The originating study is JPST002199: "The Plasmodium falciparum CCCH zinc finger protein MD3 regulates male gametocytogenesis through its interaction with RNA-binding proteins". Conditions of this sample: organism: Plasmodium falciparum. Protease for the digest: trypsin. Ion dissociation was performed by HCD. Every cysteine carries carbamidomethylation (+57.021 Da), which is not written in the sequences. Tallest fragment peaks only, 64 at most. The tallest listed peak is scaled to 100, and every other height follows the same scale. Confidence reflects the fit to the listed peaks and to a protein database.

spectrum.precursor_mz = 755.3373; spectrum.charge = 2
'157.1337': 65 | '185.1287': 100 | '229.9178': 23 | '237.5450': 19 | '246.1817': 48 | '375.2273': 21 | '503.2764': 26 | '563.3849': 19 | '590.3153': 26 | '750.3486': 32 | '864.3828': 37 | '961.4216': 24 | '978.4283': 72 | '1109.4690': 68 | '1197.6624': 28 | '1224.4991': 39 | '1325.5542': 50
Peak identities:
246.1817,y2 +VK
375.2273,y3 +E
503.2764,y5 +GA
590.3153,y6 +S
750.3486,y7 +C
864.3828,y8 +N
978.4283,y9 +N
1109.4690,y10 +M
1224.4991,y11 +D
1325.5542,y12 +T
185.1287,b2 +IA
961.4216,y9-NH3
157.1337,a2
Candidates, best first:
1. IATDMNNCSGAEVK (99%)
Mass error: +0.1 ppm
Explained intensity: 87%
Cleavages seen: 10 of 13
Observed mass: 1508.660 Da